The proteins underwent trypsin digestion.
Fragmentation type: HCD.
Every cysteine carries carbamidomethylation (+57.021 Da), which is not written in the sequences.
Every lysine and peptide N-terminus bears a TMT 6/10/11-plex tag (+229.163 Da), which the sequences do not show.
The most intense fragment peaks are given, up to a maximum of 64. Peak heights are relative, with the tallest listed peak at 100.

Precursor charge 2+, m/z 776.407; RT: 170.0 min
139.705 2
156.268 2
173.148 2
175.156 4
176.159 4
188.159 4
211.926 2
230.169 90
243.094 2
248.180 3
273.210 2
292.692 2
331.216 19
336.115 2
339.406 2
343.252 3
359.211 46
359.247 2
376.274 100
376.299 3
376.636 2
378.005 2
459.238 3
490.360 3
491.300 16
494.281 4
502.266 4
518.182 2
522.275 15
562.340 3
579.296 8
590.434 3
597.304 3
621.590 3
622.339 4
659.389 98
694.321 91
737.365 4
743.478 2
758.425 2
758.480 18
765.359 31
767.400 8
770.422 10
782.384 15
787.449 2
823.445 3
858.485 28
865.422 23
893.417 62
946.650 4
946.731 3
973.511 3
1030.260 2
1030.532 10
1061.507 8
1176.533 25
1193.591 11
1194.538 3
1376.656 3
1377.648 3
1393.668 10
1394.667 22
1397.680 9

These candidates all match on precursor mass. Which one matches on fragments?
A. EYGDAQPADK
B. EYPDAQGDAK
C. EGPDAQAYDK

EYGDAQPADK, labeled A. How many b and y ions match? 18 for A, 8 for B and 7 for C.

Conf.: near certain
Labelled peaks:
- 376.27: y1
- 491.30: y2
- 562.34: y3
- 659.39: y4
- 787.45: y5
- 858.49: y6
- 973.51: y7
- 1030.53: y8
- 1193.59: y9
- 597.30: y9 2+
- 359.21: b1
- 522.28: b2
- 579.30: b3
- 694.32: b4
- 765.36: b5
- 893.42: b6
- 1061.51: b8
- 1176.53: b9
- 359.25: y1-NH3
- 770.42: y5-NH3
- 331.22: a1
- 494.28: a2
- 737.37: a5
- 865.42: a6
- 767.40: precursor-H2O 2+
- 336.12: internal YGD
- 230.17: intact tag